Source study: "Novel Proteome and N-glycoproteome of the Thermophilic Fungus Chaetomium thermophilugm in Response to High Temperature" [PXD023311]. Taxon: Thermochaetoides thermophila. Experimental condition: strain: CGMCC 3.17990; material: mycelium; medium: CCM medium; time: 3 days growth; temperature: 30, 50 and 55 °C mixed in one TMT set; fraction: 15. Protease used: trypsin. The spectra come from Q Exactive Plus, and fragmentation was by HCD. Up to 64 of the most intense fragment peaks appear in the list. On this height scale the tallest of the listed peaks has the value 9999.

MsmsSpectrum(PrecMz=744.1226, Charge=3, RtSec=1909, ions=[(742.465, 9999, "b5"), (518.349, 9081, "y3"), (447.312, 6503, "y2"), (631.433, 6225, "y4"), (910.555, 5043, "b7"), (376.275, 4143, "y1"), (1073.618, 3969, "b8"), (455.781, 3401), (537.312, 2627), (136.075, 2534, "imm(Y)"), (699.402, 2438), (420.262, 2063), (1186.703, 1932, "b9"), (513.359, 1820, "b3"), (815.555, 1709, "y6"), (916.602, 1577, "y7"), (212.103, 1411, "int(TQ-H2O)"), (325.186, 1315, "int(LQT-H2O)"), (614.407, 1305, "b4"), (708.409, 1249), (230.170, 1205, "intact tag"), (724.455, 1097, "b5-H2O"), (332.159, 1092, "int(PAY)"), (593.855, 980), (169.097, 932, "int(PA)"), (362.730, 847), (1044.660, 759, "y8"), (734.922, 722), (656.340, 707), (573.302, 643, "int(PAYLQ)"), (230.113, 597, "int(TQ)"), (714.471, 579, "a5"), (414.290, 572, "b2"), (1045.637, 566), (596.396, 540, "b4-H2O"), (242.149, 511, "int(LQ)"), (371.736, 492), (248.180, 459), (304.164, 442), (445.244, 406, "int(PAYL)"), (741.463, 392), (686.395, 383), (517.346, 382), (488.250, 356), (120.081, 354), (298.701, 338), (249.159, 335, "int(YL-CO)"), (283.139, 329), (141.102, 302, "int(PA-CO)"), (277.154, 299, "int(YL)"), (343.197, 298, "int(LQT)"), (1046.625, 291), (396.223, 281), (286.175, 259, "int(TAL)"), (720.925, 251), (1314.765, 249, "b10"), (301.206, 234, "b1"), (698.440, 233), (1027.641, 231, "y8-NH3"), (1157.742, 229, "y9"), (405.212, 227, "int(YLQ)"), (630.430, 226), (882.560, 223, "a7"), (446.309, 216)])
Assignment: [TMT6plex]-ALVTQPAYLQTALIAAK[TMT6plex]
P(correct): 0.99
Modifications: a TMT 6/10/11-plex tag on the N-terminus and a TMT 6/10/11-plex tag on K17
Elemental formula: C98[13C]8H178N22[15N]2O27
Calculated monoisotopic mass: 2229.3502 Da
Precursor mass error: -1.9 ppm
Intensity explained: 77%
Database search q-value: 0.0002
Taxon: Chaetomium thermophilum
Order not shown by the fragments: P6-A7, A12-L13